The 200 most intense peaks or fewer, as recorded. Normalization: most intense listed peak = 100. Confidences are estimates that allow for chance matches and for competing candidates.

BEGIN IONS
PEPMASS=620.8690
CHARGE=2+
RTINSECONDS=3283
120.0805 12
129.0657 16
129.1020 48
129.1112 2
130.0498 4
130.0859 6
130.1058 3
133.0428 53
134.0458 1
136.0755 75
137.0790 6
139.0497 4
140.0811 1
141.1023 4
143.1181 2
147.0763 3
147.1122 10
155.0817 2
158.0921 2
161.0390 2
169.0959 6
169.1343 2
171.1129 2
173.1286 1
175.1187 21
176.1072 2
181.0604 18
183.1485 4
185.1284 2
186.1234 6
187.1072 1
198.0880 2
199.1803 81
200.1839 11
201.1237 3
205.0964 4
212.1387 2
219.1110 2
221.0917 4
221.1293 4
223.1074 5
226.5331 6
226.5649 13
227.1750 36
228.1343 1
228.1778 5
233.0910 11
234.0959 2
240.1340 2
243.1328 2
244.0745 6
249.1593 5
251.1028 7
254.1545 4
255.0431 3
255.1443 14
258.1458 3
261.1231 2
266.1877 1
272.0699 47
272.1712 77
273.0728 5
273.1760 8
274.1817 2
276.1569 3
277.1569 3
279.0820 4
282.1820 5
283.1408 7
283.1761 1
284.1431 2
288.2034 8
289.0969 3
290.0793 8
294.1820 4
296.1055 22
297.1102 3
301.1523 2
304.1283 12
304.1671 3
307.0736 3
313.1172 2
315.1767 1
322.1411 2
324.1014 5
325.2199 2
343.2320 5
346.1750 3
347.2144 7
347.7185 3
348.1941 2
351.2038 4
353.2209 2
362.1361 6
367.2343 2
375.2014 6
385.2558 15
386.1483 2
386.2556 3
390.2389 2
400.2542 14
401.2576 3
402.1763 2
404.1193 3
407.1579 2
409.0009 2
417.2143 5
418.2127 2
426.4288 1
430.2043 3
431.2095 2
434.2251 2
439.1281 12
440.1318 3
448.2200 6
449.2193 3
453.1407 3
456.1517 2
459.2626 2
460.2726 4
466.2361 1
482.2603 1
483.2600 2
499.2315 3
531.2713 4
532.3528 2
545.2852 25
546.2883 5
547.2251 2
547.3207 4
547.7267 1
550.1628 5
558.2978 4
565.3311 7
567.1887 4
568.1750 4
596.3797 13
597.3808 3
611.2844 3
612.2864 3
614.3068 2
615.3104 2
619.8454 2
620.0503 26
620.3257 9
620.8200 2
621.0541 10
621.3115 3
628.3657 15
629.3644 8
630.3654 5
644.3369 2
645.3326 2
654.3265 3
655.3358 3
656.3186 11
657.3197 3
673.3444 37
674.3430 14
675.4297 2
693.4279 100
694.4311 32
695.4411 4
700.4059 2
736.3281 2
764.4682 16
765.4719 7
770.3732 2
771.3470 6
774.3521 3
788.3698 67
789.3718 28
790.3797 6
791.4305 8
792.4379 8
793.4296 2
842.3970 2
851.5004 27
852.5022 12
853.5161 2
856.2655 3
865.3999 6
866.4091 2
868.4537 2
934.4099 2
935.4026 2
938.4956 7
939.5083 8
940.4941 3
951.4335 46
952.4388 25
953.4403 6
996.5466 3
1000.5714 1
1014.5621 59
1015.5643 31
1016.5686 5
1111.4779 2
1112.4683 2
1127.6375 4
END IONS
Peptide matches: {"IIYSAPPVGPVK": "99%"}
Modifications: none
Matched intensity: 37%
Backbone bonds with an ion: 9 of 11
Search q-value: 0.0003
Protein: Carbohydrate ABC transporter substrate-binding protein, CUT1 family (Ferpe_1239, H9UCT4)
Residues: 292-303
Taxon: Fervidobacterium pennivorans
Order taken from the database: P7-V8, P10-V11
Annotated peaks:
y1: 147.1122
y3: 343.2320
y4: 400.2542
y6: 596.3797
y7: 693.4279
y7++: 347.2144
y8: 764.4682
y9: 851.5004
y10: 1014.5621
y11: 1127.6375
b2: 227.1750
b3: 390.2389
y1-H2O: 129.1020
y1-NH3: 130.0859
y3-H2O: 325.2199
y10-H2O: 996.5466
b4-H2O: 459.2626
a2: 199.1803
int(PPV): 294.1820
int(YSA-H2O): 304.1283
int(YSA): 322.1411
int(PPVG): 351.2038
int(PPVGPV): 547.3207
imm Y: 136.0755
imm Y isotope: 137.0790
a2 isotope: 200.1839
b2 isotope: 228.1778
y7++ isotope: 347.7185
y4 isotope: 401.2576
y6 isotope: 597.3808
y7 isotope: 694.4311
y8 isotope: 765.4719
y9 isotope: 852.5022
y10 isotope: 1015.5643
y10 2nd isotope: 1016.5686

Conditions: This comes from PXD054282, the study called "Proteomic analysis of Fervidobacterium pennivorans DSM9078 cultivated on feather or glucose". This one is from Fervidobacterium pennivorans DSM 9078. Sample details: strain: DSM 9078; genome: CP003260. The protease used was trypsin. Acquired on Orbitrap Exploris 480.